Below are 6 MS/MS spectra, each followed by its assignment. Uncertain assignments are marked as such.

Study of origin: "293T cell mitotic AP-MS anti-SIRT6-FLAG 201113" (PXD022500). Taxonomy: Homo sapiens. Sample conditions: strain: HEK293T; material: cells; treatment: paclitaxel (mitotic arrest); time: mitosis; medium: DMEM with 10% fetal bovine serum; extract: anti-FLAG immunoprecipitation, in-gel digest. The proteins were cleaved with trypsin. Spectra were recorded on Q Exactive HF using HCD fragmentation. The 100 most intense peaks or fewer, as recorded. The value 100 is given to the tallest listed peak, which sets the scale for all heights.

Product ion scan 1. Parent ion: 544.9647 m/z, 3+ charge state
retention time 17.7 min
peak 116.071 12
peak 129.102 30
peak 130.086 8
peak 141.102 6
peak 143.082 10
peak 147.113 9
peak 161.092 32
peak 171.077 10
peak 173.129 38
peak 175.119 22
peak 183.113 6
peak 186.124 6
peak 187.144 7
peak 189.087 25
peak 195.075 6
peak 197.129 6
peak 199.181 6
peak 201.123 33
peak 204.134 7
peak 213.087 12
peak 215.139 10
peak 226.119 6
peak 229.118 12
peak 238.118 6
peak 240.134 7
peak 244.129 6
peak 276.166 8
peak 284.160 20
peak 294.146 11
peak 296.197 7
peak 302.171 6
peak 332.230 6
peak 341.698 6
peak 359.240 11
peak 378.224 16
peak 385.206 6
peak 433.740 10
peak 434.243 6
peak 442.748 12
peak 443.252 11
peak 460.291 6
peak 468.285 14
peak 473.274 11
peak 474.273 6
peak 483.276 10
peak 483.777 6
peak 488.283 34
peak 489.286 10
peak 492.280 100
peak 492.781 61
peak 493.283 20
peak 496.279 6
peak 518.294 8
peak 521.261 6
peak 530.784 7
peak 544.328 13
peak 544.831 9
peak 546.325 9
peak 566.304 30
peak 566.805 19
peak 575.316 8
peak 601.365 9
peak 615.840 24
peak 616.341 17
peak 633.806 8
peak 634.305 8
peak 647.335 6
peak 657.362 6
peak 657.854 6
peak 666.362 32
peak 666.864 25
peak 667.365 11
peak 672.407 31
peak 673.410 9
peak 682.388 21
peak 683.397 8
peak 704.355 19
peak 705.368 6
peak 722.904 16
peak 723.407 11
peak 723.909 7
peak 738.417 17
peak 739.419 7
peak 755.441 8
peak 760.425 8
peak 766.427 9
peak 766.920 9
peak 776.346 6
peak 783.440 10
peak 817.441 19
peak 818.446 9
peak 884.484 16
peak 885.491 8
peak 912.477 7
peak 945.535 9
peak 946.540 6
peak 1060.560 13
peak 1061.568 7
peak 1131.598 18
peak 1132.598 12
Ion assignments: y_1 at 147.113, y_2 at 332.230, y_3 at 460.291, y_4 at 575.316, y_5 at 704.355, y_6 at 817.441, y_7 at 945.535, y_7²⁺ at 473.274, y_8 at 1060.560, y_8²⁺ at 530.784, y_9 at 1131.598, y_9²⁺ at 566.304, y_10²⁺ at 615.840, y_11²⁺ at 666.362, y_12²⁺ at 722.904, y_13²⁺ at 766.427, b_2 at 189.087, b_3 at 302.171, y_1-H2O at 129.102, y_1-NH3 at 130.086, y_11-H2O²⁺ at 657.362, y_11-NH3²⁺ at 657.854, b_2-H2O at 171.077, b_3-H2O at 284.160, b_4-H2O at 385.206, a_2 at 161.092, y_9²⁺+i at 566.805, y_10²⁺+i at 616.341, y_11²⁺+i at 666.864, y_11²⁺+2i at 667.365, y_12²⁺+i at 723.407, y_12²⁺+2i at 723.909, y_6+i at 818.446, y_7+i at 946.540, y_8+i at 1061.568, y_9+i at 1132.598
What it could be:
1) TSLTVADKIEDQK(cam)K: fair

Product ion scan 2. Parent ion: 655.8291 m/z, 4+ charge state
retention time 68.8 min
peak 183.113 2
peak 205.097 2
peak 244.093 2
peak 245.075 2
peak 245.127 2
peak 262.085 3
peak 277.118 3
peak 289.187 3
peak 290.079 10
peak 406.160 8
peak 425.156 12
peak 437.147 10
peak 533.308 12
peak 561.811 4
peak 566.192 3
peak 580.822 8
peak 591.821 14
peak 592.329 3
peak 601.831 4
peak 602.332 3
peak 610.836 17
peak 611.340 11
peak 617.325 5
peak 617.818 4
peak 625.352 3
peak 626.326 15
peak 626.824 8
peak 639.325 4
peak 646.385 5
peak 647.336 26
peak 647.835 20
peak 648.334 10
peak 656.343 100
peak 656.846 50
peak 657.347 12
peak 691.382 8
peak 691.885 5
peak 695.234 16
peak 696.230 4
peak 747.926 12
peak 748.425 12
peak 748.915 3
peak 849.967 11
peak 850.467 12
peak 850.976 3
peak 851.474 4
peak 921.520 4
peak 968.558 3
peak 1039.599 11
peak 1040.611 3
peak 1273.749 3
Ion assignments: y_3 at 289.187, y_5 at 533.308, y_6 at 646.385, y_8 at 968.558, y_9 at 1039.599, y_12²⁺ at 691.382, y_13²⁺ at 747.926, y_15²⁺ at 849.967, b_2 at 290.079, b_3 at 437.147, b_4 at 566.192, b_5 at 695.234, y_11-NH3²⁺ at 625.352, a_2 at 262.085, internal GF at 205.097, internal DQ at 244.093, internal PF at 245.127, internal EF at 277.118, internal EFE at 406.160, y_12²⁺+i at 691.885, y_13²⁺+i at 748.425, y_15²⁺+i at 850.467, y_15²⁺+2i at 850.976, y_15²⁺+3i at 851.474, y_9+i at 1040.611
What it could be:
1) C(cam)EFEEVQGFLDQVAH(cam)KLPFAAK: tentative
2) C(cam)EFEEVQGFLDQVAHK(cam)LPFAAK: speculative
The peaks do not settle the modification site.

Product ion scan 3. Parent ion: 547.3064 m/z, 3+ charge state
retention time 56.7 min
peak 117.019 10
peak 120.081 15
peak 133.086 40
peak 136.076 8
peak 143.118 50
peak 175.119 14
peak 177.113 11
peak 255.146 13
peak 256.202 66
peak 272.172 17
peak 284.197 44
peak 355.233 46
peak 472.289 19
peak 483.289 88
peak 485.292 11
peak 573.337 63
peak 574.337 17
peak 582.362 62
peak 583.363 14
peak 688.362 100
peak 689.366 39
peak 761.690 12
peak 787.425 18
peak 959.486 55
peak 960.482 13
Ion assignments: y_1 at 175.119, y_2 at 272.172, y_4 at 472.289, y_5 at 573.337, y_6 at 688.362, y_7 at 787.425, y_9 at 959.486, b_2 at 284.197, b_3 at 355.233, b_4 at 483.289, b_5 at 582.362, y_2-NH3 at 255.146, a_1 at 143.118, a_2 at 256.202, y_5+i at 574.337, b_5+i at 583.363, y_6+i at 689.366, y_9+i at 960.482
What it could be:
1) (cam)-ILAQVVGDVDTSLPR: fair

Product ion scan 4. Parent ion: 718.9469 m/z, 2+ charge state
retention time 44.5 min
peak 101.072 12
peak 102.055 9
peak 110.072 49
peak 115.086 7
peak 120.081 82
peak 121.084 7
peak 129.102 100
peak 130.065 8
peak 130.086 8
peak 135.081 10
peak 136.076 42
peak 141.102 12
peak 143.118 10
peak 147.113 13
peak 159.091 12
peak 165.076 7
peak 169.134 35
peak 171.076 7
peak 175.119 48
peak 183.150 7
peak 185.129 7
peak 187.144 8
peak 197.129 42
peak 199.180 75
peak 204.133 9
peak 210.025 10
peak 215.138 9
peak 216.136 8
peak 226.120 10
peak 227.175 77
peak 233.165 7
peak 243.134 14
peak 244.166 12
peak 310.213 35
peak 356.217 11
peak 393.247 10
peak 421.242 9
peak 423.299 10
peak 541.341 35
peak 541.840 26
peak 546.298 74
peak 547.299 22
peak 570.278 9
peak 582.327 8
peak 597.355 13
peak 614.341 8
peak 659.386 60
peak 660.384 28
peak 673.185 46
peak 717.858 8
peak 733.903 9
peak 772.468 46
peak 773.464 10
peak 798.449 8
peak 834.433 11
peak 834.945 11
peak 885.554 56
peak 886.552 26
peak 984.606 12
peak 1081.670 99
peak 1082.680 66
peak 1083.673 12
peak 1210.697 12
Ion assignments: y_1 at 175.119, y_4 at 546.298, y_5 at 659.386, y_6 at 772.468, y_7 at 885.554, y_8 at 984.606, y_9 at 1081.670, y_9²⁺ at 541.341, y_10 at 1210.697, b_2 at 227.175, b_3 at 356.217, y_10-NH3²⁺ at 597.355, a_2 at 199.180, internal PV-CO at 169.134, internal PV at 197.129, internal LE-CO at 215.138, internal LE at 243.134, internal PVL at 310.213, imm(E) at 102.055, y_9²⁺+i at 541.840, y_4+i at 547.299, y_5+i at 660.384, y_7+i at 886.552, y_9+i at 1082.680
What it could be:
1) LLEPVLLLGK(cam)ER: tentative
2) LLEPVLLLGKE(cam)R: speculative
The peaks do not settle the modification site.

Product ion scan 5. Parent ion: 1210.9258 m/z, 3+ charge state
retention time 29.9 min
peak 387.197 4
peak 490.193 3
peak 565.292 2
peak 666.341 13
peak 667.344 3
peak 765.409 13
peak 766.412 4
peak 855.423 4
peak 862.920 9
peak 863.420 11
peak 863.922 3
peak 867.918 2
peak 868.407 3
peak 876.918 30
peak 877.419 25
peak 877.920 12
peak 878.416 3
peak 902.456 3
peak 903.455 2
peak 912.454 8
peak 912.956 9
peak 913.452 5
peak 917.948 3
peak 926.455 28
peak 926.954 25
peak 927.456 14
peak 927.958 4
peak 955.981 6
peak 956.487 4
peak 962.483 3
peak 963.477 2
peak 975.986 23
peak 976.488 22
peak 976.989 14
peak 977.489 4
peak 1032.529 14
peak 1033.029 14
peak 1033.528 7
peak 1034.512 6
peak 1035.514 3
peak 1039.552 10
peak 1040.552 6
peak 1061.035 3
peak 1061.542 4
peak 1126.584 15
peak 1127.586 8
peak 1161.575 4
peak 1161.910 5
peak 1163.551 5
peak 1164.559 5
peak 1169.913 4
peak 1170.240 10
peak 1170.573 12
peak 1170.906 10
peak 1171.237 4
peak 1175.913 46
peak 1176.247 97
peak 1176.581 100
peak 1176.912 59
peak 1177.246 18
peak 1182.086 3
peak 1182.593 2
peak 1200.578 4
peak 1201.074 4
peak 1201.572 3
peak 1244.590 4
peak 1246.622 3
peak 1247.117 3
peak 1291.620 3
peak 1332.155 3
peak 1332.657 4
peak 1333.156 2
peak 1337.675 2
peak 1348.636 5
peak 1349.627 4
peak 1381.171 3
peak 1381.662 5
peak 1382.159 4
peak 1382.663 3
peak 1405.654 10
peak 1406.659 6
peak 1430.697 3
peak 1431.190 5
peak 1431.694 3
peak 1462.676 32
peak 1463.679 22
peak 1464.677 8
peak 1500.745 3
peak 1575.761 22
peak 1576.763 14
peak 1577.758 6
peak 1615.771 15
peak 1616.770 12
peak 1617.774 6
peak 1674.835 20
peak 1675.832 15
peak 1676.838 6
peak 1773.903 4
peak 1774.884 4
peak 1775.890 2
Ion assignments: nothing assigned
What it could be: unassigned

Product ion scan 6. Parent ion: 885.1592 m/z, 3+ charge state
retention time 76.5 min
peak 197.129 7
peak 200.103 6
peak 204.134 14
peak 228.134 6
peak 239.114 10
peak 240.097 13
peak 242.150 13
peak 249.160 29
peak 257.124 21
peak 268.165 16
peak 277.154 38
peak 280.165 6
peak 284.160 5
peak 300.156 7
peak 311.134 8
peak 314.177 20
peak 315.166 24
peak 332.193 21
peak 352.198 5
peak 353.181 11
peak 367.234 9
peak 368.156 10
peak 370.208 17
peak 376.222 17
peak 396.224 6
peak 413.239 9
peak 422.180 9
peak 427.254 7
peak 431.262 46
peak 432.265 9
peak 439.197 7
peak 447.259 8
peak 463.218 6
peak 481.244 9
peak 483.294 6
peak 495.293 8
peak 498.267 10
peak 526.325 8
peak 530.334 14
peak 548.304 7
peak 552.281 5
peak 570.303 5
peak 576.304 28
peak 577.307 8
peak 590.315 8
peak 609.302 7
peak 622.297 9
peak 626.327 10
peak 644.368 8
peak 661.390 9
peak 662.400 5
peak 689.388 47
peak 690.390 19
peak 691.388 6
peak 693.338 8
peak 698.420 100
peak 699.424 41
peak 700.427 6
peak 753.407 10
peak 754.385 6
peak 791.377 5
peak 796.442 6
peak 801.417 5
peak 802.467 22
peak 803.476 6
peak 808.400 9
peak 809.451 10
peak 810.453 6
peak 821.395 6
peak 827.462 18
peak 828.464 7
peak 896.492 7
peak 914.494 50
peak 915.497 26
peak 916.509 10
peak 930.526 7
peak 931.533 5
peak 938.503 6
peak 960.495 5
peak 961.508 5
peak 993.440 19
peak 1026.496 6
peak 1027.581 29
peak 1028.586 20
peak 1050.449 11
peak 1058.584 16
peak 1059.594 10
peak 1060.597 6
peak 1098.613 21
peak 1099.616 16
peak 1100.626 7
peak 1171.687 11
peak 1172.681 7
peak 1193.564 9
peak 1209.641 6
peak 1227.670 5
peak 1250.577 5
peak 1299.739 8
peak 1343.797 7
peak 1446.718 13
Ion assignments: nothing assigned
What it could be: no confident match